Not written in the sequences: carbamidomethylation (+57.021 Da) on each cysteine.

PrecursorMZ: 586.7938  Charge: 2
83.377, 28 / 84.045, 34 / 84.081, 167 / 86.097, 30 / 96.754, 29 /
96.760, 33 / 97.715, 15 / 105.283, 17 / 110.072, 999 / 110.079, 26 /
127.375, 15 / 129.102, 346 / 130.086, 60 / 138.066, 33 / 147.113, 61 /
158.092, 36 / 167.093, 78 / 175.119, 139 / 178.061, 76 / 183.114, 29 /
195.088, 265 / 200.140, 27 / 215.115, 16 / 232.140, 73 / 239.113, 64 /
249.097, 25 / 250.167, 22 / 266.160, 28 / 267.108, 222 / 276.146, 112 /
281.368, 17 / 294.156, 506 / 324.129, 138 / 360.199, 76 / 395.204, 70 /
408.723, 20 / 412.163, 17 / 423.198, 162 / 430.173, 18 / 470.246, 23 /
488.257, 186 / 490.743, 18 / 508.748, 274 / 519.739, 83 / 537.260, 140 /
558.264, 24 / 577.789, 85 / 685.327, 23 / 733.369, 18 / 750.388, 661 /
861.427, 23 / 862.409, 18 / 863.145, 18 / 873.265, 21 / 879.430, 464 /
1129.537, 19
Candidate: VGHEYVQQGR
Chance of being right: 99%
Molecular formula: C50H77N17O16
Precursor error: -0.3 ppm
Intensity explained: 86%
Bonds covered: 8 of 9
Protein: Myosin motor domain-containing protein (TRIADDRAFT_20764, B3RQ46)
Protein positions: 390-399
Stretches of unproven order: Y5-V6
Annotated peaks: 175.12: y1+, 232.14: y2+, 360.20: y3+, 488.26: y4+, 750.39: y6+, 879.43: y7+, 508.75: y8++, 537.26: y9++, 294.16: b3+, 423.20: b4+, 685.33: b6+, 158.09: y1-NH3+, 215.12: y2-NH3+, 470.25: y4-H2O+, 733.37: y6-NH3+, 861.43: y7-H2O+, 862.41: y7-NH3+, 276.15: b3-H2O+, 129.10: a2+, 266.16: a3+, 395.20: a4+, 577.79: p-H2O++, 167.09: internal GH-CO, 195.09: internal GH, 239.11: internal HE-CO, 249.10: internal HE-H2O, 267.11: internal HE, 324.13: internal GHE, 412.16: internal HEY-H2O, 430.17: internal HEY, 84.05: immonium E-H2O, 110.07: immonium H

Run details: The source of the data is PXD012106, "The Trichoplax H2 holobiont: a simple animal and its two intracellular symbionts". Origin (species): Trichoplax sp. H2. Experimental condition: material: whole animals. The protein sample was treated with trypsin for digestion. Data were collected with HCD fragmentation on Q Exactive.